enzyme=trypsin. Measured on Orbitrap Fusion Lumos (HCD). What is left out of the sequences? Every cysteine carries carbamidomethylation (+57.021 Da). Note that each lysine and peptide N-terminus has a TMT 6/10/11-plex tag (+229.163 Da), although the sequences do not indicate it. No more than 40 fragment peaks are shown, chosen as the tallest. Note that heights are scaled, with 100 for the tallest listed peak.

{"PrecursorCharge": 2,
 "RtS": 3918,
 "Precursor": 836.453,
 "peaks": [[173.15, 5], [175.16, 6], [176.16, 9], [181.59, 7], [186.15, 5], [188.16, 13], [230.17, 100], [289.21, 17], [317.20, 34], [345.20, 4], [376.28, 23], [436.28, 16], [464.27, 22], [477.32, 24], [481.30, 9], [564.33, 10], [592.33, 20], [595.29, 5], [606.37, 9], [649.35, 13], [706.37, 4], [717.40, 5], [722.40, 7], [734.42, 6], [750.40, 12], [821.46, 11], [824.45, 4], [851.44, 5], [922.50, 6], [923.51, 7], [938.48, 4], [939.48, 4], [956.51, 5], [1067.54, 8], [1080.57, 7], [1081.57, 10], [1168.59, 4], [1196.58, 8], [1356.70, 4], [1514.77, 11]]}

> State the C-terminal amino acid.
Lysine, i.e. K.

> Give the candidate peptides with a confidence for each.
SFQGTTSQETK
Certainty: high

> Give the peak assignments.
tag ion 230.17
b(1) 317.20
y(2) 477.32
y(1) 376.28
b(2) 464.27
b(3) 592.33
a(1) 289.21
a(2) 436.28
b(4) 649.35
b(5) 750.40
y(5) 821.46
a(3) 564.33
y(3) 606.37
y(6) iso1 923.51
a(5) 722.40
y(8) 1080.57
y(6) 922.50
y(4) 734.42
b(6) 851.44
y(4)-NH3 717.40
b(7) iso1 939.48
b(7) 938.48

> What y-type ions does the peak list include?
y1, y2, y3, y4, y5, y6 and y8.

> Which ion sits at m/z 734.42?
The peak at m/z 734.42 belongs to y(4), i.e. the last 4 residues (QETK), charge 1+.